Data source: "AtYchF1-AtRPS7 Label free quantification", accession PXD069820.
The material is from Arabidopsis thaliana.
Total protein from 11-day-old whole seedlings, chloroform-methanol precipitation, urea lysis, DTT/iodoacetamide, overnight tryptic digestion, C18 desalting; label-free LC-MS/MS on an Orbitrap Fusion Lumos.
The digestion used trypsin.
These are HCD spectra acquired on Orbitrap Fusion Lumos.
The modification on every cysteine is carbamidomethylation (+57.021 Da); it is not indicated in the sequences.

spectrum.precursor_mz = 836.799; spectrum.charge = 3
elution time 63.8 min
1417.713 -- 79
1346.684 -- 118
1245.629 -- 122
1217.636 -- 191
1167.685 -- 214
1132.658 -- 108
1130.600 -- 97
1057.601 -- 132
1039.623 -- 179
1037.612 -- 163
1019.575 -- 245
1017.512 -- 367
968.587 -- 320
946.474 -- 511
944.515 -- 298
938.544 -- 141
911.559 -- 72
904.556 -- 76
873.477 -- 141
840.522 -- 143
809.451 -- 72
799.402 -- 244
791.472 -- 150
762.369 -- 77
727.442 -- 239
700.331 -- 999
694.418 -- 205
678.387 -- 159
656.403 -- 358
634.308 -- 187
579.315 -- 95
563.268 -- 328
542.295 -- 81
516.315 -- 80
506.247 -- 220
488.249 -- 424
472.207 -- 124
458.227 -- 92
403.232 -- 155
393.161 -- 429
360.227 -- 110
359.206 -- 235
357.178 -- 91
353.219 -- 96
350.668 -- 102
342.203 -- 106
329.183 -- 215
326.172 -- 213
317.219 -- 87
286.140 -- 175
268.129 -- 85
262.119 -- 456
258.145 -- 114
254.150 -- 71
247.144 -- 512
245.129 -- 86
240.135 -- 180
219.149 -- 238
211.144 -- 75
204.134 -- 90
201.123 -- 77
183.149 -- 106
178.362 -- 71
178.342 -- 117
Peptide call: VFLPIDPGVVLLDIAFVPDEPSR
Conf.: very high, 99%
Calculated monoisotopic mass: 2507.3676 Da | Backbone bonds with an ion: 12 of 22 | Stretches of unproven order: V1-F2, P4-V9, P18-D19, P21-R23
Ion assignments: 700.33 (y6) | 247.14 (b2) | 946.47 (y8) | 488.25 (y4) | 1017.51 (y9) | 799.40 (y7) | 219.15 (a2) | 359.21 (y3) | 326.17 (PID internal) | 1037.61 (b10) | 938.54 (b9) | 1245.63 (y11) | 360.23 (b3) | 342.20 (LLD internal) | 350.67 (y6²⁺) | 1130.60 (y10) | 353.22 (PGVV internal) | 579.32 (PIDPGV internal) | 245.13 (y2-NH3) | 254.15 (PGV internal)